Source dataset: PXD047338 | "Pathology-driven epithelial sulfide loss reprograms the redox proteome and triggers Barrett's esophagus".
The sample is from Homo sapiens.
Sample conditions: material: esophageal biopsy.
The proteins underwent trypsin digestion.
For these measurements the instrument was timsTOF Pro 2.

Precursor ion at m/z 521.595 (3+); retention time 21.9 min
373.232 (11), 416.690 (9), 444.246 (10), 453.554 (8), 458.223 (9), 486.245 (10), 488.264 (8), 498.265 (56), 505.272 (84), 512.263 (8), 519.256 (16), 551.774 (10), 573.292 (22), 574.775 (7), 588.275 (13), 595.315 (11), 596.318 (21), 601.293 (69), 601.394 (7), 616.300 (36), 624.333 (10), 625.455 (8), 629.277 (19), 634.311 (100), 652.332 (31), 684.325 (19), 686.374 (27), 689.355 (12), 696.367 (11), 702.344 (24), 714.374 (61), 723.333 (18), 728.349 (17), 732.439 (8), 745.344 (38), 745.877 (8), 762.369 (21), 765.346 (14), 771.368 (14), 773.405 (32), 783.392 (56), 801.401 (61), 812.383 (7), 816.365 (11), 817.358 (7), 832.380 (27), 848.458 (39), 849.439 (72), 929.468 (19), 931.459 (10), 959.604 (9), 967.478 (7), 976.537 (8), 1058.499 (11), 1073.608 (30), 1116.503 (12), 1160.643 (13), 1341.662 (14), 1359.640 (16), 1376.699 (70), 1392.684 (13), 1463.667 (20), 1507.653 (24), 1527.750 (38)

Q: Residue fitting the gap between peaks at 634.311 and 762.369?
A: The step is 128.058; glutamine (Q) has residue mass 128.059 and matches it.

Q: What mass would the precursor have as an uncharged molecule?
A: Subtract 1.00728 from the m/z and multiply the result by 3: 1561.763 Da.

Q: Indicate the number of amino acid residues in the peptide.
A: 13 residues.

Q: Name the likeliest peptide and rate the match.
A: VSREELSQETQTR
Match probability: 99%

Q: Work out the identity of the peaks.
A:
| m/z | ion |
|---|---|
| 634.31 | y5 |
| 505.27 | y4 |
| 1376.70 | y11 |
| 601.29 | b5 |
| 714.37 | b6 |
| 801.40 | b7 |
| 783.39 | b7-H2O |
| 745.34 | y6-NH3 |
| 616.30 | y5-H2O |
| 832.38 | y7-NH3 |
| 573.29 | a5 |
| 762.37 | y6 |
| 929.47 | b8 |
| 1359.64 | y11-NH3 |
| 696.37 | b6-H2O |
| 1058.50 | b9 |
| 416.69 | y7-NH3^2 |
| 458.22 | internal-ELSQ |
Another precursor seems to contribute: ANESSPKPVGPPPER (3+), giving y4 498.27, y5 595.32, y8 848.46, b10 967.48, y10 1073.61, y11 1160.64